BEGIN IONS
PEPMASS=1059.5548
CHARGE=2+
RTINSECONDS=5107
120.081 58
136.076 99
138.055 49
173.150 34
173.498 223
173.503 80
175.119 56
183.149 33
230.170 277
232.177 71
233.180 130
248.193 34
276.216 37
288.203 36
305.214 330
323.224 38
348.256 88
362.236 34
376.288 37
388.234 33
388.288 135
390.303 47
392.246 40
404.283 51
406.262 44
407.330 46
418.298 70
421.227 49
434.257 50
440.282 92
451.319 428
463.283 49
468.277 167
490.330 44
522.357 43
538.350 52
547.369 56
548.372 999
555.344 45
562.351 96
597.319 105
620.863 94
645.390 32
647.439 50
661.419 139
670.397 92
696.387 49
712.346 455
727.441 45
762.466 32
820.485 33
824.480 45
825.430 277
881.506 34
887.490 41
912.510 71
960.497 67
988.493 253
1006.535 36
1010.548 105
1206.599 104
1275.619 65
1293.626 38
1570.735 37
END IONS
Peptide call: [TMTpro]-YEDLYAFSYNPK[TMTpro]
How sure: confident, 99%
Formula: C88[13C]14H146N16[15N]4O28
Precursor error: -0.8 ppm
Matched intensity: 55%
Backbone bonds with an ion: 9 of 11
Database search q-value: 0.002
Ions assigned:
* 120.081 = immonium F
* 136.076 = immonium Y
* 305.214 = intact tag
* 440.282 = a1
* 451.319 = y1
* 468.277 = b1
* 548.372 = y2
* 597.319 = b2
* 645.390 = y3-NH3
* 712.346 = b3
* 825.430 = b4
* 912.510 = y5
* 960.497 = a5
* 988.493 = b5
* 1206.599 = b7
* 1275.619 = b8-H2O
* 1293.626 = b8
* 1570.735 = b10

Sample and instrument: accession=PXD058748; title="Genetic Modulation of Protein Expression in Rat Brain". Sample origin: Rattus norvegicus. Recorded for this sample: material: whole brain. The protease used was trypsin. Peptides were fragmented with HCD and the spectra were recorded on Orbitrap Fusion.